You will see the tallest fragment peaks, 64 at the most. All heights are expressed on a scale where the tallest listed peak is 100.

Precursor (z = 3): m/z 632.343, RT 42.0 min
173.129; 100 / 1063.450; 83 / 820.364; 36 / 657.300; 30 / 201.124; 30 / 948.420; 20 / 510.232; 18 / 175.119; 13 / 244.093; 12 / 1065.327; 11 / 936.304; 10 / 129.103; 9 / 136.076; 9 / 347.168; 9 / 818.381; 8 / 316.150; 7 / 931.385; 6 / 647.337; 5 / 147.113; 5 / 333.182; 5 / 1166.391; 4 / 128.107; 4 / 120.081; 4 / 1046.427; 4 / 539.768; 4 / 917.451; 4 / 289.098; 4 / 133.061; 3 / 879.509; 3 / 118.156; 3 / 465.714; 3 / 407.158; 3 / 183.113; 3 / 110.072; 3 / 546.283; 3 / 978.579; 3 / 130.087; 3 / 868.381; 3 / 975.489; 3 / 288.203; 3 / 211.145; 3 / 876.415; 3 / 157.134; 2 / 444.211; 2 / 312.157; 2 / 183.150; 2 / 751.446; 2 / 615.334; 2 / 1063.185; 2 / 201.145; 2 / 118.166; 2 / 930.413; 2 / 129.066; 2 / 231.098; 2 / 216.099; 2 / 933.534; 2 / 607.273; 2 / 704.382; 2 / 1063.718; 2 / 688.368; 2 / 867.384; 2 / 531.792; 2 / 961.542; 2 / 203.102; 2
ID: GANKPLLGQVVGTGDFHGK
Confidence in the match: 90%
Not ruled out: n/a
Mods: none; Molecular formula: C84H135N25O25; Matched intensity: 9%; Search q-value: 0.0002; Species: Danio rerio; Precursor neutral mass: 1894.007 Da; Order not fixed by the main ion series: G1-A2, N3-G8, G12-D15, F16-G18
Assignments: 110.072: H immonium | 120.081: F immonium | 129.066: b2+ | 129.103: y1-H2O+ | 130.087: y1-NH3+ | 147.113: y1+ | 704.382: b15++ | 751.446: b8+ | 818.381: y8+ | 879.509: b9+ | 917.451: y9+ | 961.542: b10-NH3+ | 978.579: b10+
Probably co-isolated: TVDQYFYGDR [z=2] - 175.119: y1+ | 201.124: b2+ | 316.150: b3+ | 347.168: y3+ | 444.211: b4+ | 510.232: y4+ | 607.273: b5+ | 657.300: y5+ | 820.364: y6+ | 948.420: y7+ | 1063.450: y8+

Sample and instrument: organism=Danio rerio. Sample conditions: material: gastrointestinal tract. Peptides were produced with trypsin as the protease. MS instrument: Q Exactive HF | fragmentation: HCD.